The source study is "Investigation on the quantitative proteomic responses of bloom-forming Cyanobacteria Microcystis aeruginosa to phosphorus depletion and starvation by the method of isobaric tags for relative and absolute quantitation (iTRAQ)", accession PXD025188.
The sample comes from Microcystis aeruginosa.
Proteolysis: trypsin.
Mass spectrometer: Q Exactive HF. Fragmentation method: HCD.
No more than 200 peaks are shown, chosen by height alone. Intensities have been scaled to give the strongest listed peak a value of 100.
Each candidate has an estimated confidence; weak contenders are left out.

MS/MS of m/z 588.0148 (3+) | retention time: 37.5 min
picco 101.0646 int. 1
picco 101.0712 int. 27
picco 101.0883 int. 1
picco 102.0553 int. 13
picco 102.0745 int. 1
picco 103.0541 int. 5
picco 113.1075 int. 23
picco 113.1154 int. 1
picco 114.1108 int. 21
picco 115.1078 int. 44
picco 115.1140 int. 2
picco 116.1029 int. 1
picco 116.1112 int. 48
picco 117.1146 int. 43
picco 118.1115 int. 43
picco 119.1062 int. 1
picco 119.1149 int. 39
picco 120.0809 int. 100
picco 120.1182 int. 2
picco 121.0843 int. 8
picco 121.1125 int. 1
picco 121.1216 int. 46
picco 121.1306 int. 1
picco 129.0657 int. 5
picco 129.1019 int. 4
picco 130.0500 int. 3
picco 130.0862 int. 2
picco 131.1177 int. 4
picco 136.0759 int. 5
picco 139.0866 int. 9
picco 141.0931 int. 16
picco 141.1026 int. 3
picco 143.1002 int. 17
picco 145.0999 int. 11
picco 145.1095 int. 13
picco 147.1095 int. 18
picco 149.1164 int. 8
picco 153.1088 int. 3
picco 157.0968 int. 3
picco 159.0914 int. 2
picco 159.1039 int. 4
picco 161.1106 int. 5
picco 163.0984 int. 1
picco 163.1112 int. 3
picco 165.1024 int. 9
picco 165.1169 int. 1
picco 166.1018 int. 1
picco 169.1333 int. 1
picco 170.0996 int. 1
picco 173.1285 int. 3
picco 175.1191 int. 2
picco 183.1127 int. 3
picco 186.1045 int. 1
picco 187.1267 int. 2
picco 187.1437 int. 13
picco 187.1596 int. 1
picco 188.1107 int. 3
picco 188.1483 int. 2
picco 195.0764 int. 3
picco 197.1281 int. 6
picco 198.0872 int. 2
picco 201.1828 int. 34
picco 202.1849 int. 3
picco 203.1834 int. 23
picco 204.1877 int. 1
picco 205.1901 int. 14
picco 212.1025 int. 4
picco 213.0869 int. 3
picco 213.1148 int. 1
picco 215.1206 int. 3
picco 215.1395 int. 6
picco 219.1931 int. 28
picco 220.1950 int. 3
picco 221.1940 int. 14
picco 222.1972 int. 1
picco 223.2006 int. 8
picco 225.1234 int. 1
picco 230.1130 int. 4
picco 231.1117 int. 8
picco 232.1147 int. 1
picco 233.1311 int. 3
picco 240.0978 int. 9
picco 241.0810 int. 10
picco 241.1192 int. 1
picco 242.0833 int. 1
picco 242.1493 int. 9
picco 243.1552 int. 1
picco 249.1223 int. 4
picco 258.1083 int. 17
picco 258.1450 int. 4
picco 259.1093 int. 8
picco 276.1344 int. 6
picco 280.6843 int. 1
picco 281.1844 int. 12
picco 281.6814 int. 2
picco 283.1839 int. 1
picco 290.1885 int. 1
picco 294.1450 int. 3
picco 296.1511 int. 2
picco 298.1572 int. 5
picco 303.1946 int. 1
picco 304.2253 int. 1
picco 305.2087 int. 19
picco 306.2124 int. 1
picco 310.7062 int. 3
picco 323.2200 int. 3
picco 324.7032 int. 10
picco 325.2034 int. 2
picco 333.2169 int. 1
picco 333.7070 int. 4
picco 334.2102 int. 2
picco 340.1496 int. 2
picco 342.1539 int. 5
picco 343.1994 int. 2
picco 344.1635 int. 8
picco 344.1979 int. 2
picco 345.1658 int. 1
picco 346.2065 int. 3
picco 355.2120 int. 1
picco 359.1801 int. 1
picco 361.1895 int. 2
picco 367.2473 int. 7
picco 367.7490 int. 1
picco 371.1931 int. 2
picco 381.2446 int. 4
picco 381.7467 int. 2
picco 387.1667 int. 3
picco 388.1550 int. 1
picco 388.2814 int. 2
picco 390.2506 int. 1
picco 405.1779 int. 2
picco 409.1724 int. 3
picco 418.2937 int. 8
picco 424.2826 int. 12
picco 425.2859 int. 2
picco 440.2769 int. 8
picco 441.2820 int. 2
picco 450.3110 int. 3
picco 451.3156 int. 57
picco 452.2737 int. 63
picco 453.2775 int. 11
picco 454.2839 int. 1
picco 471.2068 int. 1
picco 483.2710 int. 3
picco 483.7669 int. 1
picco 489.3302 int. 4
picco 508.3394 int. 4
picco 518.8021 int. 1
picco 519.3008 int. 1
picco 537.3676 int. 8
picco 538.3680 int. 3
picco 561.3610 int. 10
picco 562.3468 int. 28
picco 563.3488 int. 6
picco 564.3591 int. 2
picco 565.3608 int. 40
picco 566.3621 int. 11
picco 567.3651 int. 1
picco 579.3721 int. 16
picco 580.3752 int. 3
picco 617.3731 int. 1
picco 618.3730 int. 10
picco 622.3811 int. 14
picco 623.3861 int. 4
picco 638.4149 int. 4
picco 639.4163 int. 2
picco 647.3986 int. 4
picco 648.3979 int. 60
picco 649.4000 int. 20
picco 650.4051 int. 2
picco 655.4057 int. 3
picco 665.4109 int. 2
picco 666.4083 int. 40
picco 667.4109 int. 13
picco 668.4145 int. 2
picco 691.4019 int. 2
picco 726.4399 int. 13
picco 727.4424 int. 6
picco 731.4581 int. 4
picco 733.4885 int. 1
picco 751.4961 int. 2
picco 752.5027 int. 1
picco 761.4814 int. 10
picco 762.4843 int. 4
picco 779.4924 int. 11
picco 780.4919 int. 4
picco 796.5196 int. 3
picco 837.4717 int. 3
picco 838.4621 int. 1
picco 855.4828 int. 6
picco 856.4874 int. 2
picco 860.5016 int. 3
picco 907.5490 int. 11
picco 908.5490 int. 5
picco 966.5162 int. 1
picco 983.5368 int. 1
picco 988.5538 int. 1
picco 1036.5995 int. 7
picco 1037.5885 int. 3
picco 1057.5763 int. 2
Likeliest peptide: (+304.21)-FLTIQEFQK(+304.21) [0.99]
Mods: an iTRAQ 8-plex tag on the N-terminus and an iTRAQ 8-plex tag on K9; Bonds covered: 8 of 8; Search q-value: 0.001
Annotated peaks:
mz,ion
101.0712,immonium Q
102.0553,immonium E
102.0745,immonium Q iso1
113.1075,reporter ion
113.1154,reporter ion
114.1108,reporter ion
115.1078,reporter ion
115.1140,reporter ion
116.1029,reporter ion
116.1112,reporter ion
117.1146,reporter ion
118.1115,reporter ion
119.1062,reporter ion
119.1149,reporter ion
120.1182,reporter ion
121.1125,reporter ion
121.1216,reporter ion
290.1885,y2^2
305.2087,intact tag
306.2124,intact tag iso1
355.2120,y3-17^2
371.1931,internal IQE
424.2826,a1
425.2859,a1 iso1
451.3156,y1
452.2737,b1
453.2775,b1 iso1
454.2839,b1 iso2
483.2710,y5-18^2
537.3676,a2
538.3680,a2 iso1
561.3610,y2-18
562.3468,y2-17
563.3488,y2-17 iso1
565.3608,b2
566.3621,b2 iso1
567.3651,b2 iso2
579.3721,y2
580.3752,y2 iso1
638.4149,a3
639.4163,a3 iso1
648.3979,b3-18
649.4000,b3-18 iso1
650.4051,b3-18 iso2
666.4083,b3
667.4109,b3 iso1
668.4145,b3 iso2
726.4399,y3
727.4424,y3 iso1
751.4961,a4
752.5027,a4 iso1
761.4814,b4-18
762.4843,b4-18 iso1
779.4924,b4
780.4919,b4 iso1
837.4717,y4-18
838.4621,y4-17
855.4828,y4
856.4874,y4 iso1
907.5490,b5
908.5490,b5 iso1
966.5162,y5-17
983.5368,y5
1036.5995,b6